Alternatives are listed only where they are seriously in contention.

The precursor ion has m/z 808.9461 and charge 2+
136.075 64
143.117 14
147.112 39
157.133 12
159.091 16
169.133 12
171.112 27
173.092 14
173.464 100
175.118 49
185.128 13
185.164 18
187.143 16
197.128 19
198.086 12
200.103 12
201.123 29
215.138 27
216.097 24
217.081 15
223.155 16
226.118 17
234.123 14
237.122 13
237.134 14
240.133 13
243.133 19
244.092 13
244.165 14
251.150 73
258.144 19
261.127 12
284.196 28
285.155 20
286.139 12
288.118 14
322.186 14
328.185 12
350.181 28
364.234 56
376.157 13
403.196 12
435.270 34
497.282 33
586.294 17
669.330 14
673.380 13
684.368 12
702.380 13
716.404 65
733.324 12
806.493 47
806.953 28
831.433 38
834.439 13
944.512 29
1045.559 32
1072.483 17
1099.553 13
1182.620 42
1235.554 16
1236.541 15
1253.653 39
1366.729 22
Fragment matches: y1 +R at 175.118, y8 at 716.404, y9 +N(deam) at 831.433, y10 +L at 944.512, y12 +HT at 1182.620, y13 +A at 1253.653, y14 +L at 1366.729, b2 +LH at 251.150, b3 +L at 364.234, b4 +A at 435.270, b6 +HT at 673.380, b14-H2O++ at 684.368, a2 at 223.155, int(SGL-H2O) at 240.133, int(SGL) at 258.144, int(LAV) at 284.196, int(LN(deam)G) at 286.139, int(HLA) at 322.186
Possible sequences:
1. LHLAHTLN(deam)GSGLAVGR: 99%
Mods: deamidation on N8
Elemental formula: C70H117N23O21
Monoisotopic mass: 1615.8794 Da
Intensity explained: 37%
Observed mass: 1615.878 Da

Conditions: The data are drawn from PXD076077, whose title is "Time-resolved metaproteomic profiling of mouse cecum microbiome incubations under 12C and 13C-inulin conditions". Enzyme: trypsin. Mass spectrometer: Orbitrap Fusion. Fragmentation method: HCD.